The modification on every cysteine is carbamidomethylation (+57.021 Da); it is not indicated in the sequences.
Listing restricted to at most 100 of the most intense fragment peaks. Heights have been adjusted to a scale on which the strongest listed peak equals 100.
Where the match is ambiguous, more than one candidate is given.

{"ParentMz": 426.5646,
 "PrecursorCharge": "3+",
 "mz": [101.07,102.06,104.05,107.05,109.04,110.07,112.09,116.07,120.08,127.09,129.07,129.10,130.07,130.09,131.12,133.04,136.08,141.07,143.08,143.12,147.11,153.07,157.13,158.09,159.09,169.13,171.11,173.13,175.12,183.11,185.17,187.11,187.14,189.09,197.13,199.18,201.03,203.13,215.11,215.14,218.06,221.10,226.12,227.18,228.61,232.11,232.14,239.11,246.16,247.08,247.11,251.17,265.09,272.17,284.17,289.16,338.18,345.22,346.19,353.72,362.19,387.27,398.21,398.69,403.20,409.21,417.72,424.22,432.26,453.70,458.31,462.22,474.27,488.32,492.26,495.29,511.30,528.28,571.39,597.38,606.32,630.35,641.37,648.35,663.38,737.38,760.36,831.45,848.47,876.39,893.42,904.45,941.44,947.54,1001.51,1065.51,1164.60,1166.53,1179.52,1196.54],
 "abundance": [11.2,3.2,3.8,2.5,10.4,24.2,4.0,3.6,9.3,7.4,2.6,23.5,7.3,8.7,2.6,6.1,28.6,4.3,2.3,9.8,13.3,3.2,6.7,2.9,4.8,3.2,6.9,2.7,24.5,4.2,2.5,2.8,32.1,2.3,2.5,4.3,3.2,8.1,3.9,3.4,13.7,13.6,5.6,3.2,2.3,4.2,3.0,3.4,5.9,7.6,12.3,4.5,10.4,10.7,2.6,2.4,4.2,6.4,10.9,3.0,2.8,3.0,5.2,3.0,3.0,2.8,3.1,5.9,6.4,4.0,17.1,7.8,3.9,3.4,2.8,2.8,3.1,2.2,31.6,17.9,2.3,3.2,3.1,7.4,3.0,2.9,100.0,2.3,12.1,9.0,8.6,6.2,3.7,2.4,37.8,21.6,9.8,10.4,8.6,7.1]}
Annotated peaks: 147.11 = y1 +K, 284.17 = y2 +H, 398.21 = y3 +N, 511.30 = y4 +L, 648.35 = y5 +H, 848.47 = y7 +SI, 947.54 = y8 +V, 474.27 = y8 2+, 1164.60 = y10 +GC, 171.11 = b2 +LG, 129.10 = y1-H2O, 130.09 = y1-NH3, 831.45 = y7-NH3, 143.12 = a2, 110.07 = Imm-H, 133.04 = Imm-C(cam)
Possible sequences:
1) LGCVSIHLNHK 90%
Formula: C55H92N18O15S
Theoretical neutral mass: 1276.6710 Da
Cleavages seen: 9 of 10
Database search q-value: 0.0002
Observed mass: 1276.672 Da
Order not shown by the fragments: S5-I6

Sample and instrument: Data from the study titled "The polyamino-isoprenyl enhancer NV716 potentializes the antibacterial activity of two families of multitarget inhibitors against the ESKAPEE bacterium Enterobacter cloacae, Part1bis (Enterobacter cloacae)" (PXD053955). Organism(s): Enterobacter cloacae. Sample details: strain: ATCC 23355; material: cell lysate; extract: streptavidin enrichment of click-labelled proteins. The protease here was trypsin. The measurements were made on Q Exactive Plus. The peak lists were processed by MaxQuant, which moves fragments of known charge to their 1+ m/z.